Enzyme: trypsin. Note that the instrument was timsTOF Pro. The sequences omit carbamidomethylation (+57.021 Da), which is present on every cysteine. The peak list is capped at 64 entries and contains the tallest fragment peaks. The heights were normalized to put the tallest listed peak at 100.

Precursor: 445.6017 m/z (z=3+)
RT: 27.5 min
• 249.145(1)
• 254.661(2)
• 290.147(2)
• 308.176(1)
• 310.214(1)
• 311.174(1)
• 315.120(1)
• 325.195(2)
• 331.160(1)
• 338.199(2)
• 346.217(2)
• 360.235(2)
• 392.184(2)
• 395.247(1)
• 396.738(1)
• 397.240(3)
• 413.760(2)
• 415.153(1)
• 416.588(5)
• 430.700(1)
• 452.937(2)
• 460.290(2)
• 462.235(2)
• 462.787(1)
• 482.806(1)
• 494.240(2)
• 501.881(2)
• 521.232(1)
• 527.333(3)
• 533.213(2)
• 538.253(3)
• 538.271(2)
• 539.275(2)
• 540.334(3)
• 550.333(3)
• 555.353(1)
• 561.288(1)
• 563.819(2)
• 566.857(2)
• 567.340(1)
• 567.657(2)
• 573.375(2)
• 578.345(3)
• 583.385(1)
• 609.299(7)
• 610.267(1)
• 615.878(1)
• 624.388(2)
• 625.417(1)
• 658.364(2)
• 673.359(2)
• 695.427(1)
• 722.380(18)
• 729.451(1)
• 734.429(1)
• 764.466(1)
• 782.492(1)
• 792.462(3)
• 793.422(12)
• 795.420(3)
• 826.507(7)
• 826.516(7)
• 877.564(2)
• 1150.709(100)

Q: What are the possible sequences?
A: SPPARPGVITLAR
Conf.: 99%

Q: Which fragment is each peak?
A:
- 413.760: y8^2
- 460.290: y4
- 482.806: y9-H2O^2
- 527.333: y10^2
- 566.857: y11-H2O^2
- 567.340: y11-NH3^2
- 573.375: y5
- 578.345: internal PARPGV
- 615.878: y12-NH3^2
- 624.388: y12^2
- 826.516: y8
- 1150.709: y11